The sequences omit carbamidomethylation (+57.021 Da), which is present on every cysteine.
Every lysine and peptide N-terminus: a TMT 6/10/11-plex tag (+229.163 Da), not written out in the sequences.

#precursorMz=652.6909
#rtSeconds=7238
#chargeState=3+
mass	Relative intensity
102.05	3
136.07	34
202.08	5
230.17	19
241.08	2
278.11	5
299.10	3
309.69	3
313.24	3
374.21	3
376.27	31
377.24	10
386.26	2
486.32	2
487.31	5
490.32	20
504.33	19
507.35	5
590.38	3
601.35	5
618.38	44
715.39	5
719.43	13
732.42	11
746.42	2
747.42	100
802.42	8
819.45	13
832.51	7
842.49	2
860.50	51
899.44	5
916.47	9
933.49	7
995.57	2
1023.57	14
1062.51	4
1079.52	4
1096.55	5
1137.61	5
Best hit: FLQEIYNSNNQK, confident, 99%
PTMs: only the fixed ones | Chemical formula: C82[13C]8H140N20[15N]2O26 | Theoretical neutral mass: 1955.0518 Da | Mass error: -0.5 ppm | Matched intensity: 94% | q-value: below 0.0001 | From protein: Fibrinogen C-terminal domain-containing protein (FGG, A0ABI7YZQ5) | Residues: 135-146
Explained peaks:
376.27: y1
504.33: y2
309.69: y3^2+
732.42: y4
819.45: y5
933.49: y6
1096.55: y7
377.24: b1
490.32: b2
618.38: b3
747.42: b4
860.50: b5
1023.57: b6
1137.61: b7
486.32: y2-H2O
487.31: y2-NH3
715.39: y4-NH3
802.42: y5-NH3
916.47: y6-NH3
1079.52: y7-NH3
601.35: b3-NH3
842.49: b5-H2O
590.38: a3
719.43: a4
832.51: a5
995.57: a6
202.08: NS internal
278.11: YN internal
102.05: immonium E
136.07: immonium Y
230.17: whole tag

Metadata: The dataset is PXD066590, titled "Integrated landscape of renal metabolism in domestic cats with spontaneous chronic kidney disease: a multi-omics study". Sampled organism(s): Felis catus. Proteolytic enzyme: trypsin. The instrument in this experiment was Orbitrap Fusion Lumos.